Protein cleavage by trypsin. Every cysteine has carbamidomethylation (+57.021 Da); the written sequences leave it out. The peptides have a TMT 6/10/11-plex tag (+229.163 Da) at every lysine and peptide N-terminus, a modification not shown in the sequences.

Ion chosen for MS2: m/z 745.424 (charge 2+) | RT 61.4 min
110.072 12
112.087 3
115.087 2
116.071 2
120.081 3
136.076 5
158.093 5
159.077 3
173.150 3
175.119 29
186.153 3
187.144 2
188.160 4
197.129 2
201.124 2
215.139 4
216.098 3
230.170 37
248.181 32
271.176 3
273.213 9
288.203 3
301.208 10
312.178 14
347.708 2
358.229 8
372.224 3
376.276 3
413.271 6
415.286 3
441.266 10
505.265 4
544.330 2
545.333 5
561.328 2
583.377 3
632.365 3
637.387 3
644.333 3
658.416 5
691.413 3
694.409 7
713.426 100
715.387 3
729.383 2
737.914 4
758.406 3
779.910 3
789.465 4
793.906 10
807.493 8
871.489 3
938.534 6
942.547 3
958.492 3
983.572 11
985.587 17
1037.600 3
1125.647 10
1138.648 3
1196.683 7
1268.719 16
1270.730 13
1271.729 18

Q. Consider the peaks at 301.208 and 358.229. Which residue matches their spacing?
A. A gap of 57.021 fits glycine (G), residue mass 57.021.

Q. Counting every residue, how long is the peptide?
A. It contains 12 residues.

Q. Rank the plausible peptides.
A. AGM(+15.99)PVGLMVTLR
How sure: high

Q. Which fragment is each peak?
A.
Imm-R-NH3 112.087
y1-NH3 158.093
y1 175.119
intact tag 230.170
y2-NH3 271.176
a1 273.213
y2 288.203
b1 301.208
b2 358.229
y3-NH3 372.224
b3-CH4SO 441.266
b3 505.265
b5-CH4SO 637.387
b6-CH4SO 694.409
precursor-CH4SO 2+ 713.426
b6 758.406
y7 789.465
b7-CH4SO 807.493
b7 871.489
b8-CH4SO 938.534
y9 985.587
b9-CH4SO 1037.600
y11-CH4SO 1125.647
b10-CH4SO 1138.648

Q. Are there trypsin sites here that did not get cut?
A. No missed sites.

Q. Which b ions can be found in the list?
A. b1, b2, b3, b6 and b7.

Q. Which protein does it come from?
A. Large ribosomal subunit protein uL5 (rplE, Q31L19), residues 80 to 91.